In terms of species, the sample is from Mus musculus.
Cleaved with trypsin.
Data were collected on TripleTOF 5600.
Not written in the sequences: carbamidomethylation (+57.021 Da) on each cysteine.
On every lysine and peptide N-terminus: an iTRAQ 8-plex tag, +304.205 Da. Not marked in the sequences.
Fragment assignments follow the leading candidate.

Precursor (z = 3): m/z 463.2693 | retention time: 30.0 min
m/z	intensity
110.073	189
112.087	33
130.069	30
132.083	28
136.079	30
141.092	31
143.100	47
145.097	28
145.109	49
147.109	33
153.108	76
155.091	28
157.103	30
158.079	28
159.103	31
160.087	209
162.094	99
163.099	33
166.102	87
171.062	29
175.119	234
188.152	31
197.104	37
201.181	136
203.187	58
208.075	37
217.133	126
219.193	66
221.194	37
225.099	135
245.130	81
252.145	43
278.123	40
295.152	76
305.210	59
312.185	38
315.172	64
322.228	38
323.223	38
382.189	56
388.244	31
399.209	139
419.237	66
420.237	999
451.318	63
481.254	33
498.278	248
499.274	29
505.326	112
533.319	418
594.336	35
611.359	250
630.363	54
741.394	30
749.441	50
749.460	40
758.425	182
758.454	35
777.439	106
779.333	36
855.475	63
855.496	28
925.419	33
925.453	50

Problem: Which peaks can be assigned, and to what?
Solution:
ion	m/z
y_1 +R	175.119
y_3 +SH	399.209
y_4 +V	498.278
y_5 +I	611.359
y_6 +F	758.425
y_7 +P	855.475
b_1 +D	420.237
b_2 +L	533.319
b_3 +P	630.363
b_4 +F	777.439
y_2-17	295.152
y_4-17	481.254
y_5-17	594.336
y_6-17	741.394
y_7-18^2	419.237
a_2	505.326
a_4	749.441
internal-SH-28	197.104
internal-PF-28	217.133
internal-SH	225.099
internal-PF	245.130
H immonium	110.073
R-17 immonium	112.087
whole tag	305.210

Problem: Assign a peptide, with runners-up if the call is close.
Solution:
1. DLPFIVSHR (confidence 99%)

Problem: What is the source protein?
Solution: Tripeptidyl-peptidase 2 (Tpp2, Q64514), residues 905 to 913.

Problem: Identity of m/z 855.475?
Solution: At m/z 855.475: y_7, corresponding to the last 7 residues (PFIVSHR), charge 1+.

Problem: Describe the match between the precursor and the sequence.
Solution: Calculated m/z 463.2715 implies an error of -4.7 ppm.

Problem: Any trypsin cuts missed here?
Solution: No.